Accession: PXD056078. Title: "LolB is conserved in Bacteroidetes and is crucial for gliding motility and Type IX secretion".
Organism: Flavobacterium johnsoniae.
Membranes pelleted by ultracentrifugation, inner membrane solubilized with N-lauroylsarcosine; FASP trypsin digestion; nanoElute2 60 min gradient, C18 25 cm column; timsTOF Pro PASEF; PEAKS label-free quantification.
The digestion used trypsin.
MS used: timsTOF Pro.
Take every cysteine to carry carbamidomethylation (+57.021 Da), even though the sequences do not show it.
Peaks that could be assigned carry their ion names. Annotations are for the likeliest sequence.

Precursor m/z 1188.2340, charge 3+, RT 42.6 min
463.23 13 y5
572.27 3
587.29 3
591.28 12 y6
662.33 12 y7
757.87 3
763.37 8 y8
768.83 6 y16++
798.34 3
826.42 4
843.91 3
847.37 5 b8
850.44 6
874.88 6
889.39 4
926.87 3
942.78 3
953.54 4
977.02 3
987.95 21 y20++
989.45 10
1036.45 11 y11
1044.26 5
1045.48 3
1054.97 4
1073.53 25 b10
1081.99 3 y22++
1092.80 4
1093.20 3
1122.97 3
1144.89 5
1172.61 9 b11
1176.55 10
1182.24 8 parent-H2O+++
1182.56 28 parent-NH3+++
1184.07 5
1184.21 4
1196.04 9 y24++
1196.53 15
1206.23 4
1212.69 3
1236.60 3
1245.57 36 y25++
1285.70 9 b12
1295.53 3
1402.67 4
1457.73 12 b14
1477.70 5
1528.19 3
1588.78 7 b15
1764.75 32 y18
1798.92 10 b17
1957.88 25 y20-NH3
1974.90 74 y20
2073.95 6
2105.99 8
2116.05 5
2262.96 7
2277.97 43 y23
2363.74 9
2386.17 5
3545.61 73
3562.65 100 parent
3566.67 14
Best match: AIGQSNEM[Oxidation]LIVIDGMPINNGNNTNDGTTAQSSGGR
Conf.: fairly confident, 90%
Molecular formula: C142H236N46O57S2; Error: +10.6 ppm; Share of listed intensity explained: 66%; Backbone bonds with an ion: 14 of 34; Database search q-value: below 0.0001; Observed mass: 3561.680 Da; Order not fixed by the main ion series: A1-M8, P16-I17, G20-N24, D25-T27, S31-R35